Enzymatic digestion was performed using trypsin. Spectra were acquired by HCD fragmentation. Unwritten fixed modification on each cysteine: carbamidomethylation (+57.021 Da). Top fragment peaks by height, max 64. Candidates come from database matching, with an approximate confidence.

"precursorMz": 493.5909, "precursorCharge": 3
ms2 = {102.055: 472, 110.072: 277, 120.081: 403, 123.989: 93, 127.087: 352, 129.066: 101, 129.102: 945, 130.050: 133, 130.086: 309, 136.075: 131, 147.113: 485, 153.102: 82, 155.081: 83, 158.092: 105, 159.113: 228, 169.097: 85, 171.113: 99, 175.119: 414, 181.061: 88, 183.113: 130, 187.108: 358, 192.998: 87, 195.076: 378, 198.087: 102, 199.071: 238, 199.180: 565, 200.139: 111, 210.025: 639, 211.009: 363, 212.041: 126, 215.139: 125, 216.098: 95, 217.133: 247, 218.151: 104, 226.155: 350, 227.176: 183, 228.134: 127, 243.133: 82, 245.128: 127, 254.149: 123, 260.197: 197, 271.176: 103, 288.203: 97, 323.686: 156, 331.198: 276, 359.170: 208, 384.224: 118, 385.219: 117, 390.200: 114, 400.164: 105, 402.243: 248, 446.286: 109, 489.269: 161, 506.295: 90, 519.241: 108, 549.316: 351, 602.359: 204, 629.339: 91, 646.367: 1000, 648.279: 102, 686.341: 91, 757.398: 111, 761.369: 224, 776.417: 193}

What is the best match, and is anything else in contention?
KSVSSQSEPFNLR
Reliability: 99%
Next best: none found

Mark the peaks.
102.06	imm(E)
120.08	imm(F)
158.09	y1-17
175.12	y1
271.18	y2-17
288.20	y2
323.69	y5^2
359.17	int PFN
384.22	b4-18
385.22	y3-17
489.27	b5
549.32	y4
629.34	y5-17
646.37	y5
686.34	b7-18
757.40	y6-18

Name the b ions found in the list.
b5.